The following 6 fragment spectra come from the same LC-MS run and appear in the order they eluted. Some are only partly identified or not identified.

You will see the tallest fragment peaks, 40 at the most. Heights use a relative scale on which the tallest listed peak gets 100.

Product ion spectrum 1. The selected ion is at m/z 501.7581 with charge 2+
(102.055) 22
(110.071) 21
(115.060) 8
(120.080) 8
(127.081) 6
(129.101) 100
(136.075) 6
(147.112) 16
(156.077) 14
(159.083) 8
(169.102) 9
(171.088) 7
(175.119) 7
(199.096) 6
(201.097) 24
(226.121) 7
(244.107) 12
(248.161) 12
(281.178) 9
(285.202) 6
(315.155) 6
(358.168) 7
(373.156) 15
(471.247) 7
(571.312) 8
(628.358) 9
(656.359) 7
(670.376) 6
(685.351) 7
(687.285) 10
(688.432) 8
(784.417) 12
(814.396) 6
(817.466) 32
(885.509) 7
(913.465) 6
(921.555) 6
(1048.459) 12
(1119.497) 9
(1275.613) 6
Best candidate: VKVDEVGGEA
Chance of being right: 75%
Observed mass: 1001.502 Da
Peak annotations: 571.312 b5; 670.376 b6; 784.417 b8; 913.465 b9; 102.055 immonium E

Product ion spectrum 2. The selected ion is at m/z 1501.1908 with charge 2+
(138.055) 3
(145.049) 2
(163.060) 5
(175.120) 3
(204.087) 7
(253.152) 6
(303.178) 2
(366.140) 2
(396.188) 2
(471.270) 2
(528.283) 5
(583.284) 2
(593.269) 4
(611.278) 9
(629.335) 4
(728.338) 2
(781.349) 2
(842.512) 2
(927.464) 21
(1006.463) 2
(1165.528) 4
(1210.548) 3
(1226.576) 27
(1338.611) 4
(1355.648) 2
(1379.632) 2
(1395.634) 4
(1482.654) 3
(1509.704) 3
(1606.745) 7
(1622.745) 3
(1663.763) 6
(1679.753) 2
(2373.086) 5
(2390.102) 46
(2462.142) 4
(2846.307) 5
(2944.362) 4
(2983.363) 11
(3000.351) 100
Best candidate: GPP(ox)GASGAP(ox)GPQGFQGPPGEP(ox)GEP(ox)GQTGPAGAR
Chance of being right: 65%
Observed mass: 3000.367 Da
Peak annotations: 175.120 y1; 303.178 y3; 471.270 y5; 528.283 y6; 629.335 y7; 927.464 y10; 1226.576 y13; 1509.704 y16; 1606.745 y17; 1663.763 y18; 2462.142 y26; 2944.362 y32; 396.188 b5; 611.278 b8; 781.349 b10; 1006.463 b12; 1210.548 b14; 1338.611 b15; 1395.634 b16; 2373.086 y25-H2O; 593.269 b8-H2O; 583.284 a8

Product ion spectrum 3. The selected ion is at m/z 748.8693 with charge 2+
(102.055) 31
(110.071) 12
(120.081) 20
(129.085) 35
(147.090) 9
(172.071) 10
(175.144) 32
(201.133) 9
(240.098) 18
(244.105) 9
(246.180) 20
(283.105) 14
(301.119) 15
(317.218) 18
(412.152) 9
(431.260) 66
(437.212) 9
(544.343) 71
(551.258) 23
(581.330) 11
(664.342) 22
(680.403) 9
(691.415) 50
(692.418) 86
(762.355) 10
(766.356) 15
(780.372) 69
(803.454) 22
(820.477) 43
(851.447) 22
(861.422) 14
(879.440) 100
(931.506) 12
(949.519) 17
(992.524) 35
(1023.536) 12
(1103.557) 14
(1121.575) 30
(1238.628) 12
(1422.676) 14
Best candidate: EQSGADDIVFSSLK selected as M+1
Chance of being right: 80%
Observed mass: 1495.724 Da (M+1 peak)
Peak annotations: 581.330 y5; 680.403 y6; 1023.536 y9; 1238.628 y12; 240.098 b2-H2O; 102.055 a1; 120.081 immonium F

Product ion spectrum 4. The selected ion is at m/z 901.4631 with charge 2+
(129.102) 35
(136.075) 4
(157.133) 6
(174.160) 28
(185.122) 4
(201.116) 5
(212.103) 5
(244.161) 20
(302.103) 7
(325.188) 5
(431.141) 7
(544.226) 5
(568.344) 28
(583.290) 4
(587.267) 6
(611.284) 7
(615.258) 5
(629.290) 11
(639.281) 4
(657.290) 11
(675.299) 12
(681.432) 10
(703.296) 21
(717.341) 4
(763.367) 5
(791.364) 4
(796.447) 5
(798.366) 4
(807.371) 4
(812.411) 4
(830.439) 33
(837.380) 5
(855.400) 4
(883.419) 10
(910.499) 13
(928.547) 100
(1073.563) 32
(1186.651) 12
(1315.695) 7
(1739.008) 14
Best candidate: IAN(deam)GEEIYNDLPNLPK selected as M+1
Chance of being right: 55%
Runners-up: IANGEEIYNDLPNLPK selected as M+2 (30%)
Observed mass: 1800.912 Da (M+1 peak)
Peak annotations, assuming the first: 244.161 y2; 568.344 y5; 681.432 y6; 796.447 y7; 910.499 y8; 1073.563 y9; 1186.651 y10; 1315.695 y11; 615.258 b6; 129.102 y1-H2O; 157.133 a2; 587.267 a6; 325.188 int(LPN); 431.141 int(N(deam)GEE); 136.075 immonium Y

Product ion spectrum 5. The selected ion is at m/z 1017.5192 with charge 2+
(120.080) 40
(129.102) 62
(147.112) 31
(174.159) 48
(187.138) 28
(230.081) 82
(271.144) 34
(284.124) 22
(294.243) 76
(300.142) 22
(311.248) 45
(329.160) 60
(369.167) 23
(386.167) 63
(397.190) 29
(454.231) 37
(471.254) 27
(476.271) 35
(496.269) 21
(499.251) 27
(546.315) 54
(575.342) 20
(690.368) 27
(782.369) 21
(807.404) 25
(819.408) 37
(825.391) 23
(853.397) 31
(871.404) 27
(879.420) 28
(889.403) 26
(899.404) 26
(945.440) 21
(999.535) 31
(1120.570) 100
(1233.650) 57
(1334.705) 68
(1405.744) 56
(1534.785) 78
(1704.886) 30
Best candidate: NDVGIEATLTSIEDVTVEK selected as M+1
Chance of being right: 99%
Modifications: none
Explained intensity: 51%
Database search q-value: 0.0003
Observed mass: 2033.024 Da (M+1 peak)
Residues whose order the peaks leave open: N1-D2, T10-I12, T16-E18
Peak annotations: 147.112 y1; 476.271 y4; 575.342 y5; 690.368 y6; 819.408 y7; 1120.570 y10; 1233.650 y11; 1334.705 y12; 1405.744 y13; 1534.785 y14; 1704.886 y16; 230.081 b2; 386.167 b4; 499.251 b5; 129.102 y1-H2O; 782.369 b8-H2O; 471.254 a5

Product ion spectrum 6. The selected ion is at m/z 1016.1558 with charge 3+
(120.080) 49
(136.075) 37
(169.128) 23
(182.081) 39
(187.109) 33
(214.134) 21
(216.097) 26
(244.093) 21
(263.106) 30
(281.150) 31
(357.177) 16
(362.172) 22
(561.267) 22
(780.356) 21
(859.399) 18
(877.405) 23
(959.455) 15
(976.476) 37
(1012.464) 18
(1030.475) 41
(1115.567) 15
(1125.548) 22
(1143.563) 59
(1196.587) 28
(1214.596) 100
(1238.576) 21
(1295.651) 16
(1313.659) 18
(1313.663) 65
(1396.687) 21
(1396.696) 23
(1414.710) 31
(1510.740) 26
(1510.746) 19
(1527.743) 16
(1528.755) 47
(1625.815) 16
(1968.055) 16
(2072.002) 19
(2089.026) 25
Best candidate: ENLFFNHQLAVTNPVSNYTTNVFDVY
Chance of being right: 90%
Modifications: none
Precursor error: -1.7 ppm
Explained intensity: 73%
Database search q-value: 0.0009
Observed mass: 3045.446 Da
Residues whose order the peaks leave open: E1-N2, F4-Q8, V15-Y18, T19-D24
Peak annotations: 182.081 y1; 281.150 y2; 244.093 b2; 357.177 b3; 1030.475 b8; 1143.563 b9; 1214.596 b10; 1313.663 b11; 1414.710 b12; 1528.755 b13; 1625.815 b14; 2089.026 b18; 1012.464 b8-H2O; 1125.548 b9-H2O; 1196.587 b10-H2O; 1295.651 b11-H2O; 1396.696 b12-H2O; 1510.746 b13-H2O; 2072.002 b18-NH3; 216.097 a2; 1115.567 a9; 187.109 int(VS); 362.172 int(VFD); 561.267 int(PVSNY); 120.080 immonium F; 136.075 immonium Y

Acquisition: Digestion protease: trypsin.